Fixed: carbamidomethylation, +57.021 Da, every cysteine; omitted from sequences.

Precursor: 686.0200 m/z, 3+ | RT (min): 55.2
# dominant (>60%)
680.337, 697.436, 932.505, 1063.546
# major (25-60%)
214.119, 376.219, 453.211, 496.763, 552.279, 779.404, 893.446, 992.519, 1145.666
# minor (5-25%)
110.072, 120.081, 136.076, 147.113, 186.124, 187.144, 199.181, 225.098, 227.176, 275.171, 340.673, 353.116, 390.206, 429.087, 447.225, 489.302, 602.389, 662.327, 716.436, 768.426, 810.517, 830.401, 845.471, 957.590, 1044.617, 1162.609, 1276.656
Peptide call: HSVEVQVNVMSENILTGAK selected as M+1
Posterior probability: 90%
Not ruled out: none found
PTMs: none
Matched intensity: 78%
Measured neutral mass: 2055.038 Da (M+1 peak)
Ions assigned: immonium H at 110.072, y1 at 147.113, VN-CO internal at 186.124, IL-CO internal at 199.181, VN internal at 214.119, b2 at 225.098, IL internal at 227.176, y3 at 275.171, b6^2+ at 340.673, y4 at 376.219, b7^2+ at 390.206, b8^2+ at 447.225, b4 at 453.211, y5 at 489.302, b9^2+ at 496.763, b5 at 552.279, y6 at 602.389, b6-H2O at 662.327, b6 at 680.337, y7 at 716.436, b7 at 779.404, y8 at 845.471, b8 at 893.446, y9 at 932.505, b9 at 992.519, y10 at 1063.546, y11 at 1162.609, y12 at 1276.656

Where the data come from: The sample derives from Homo sapiens. Protease: trypsin. These are HCD spectra.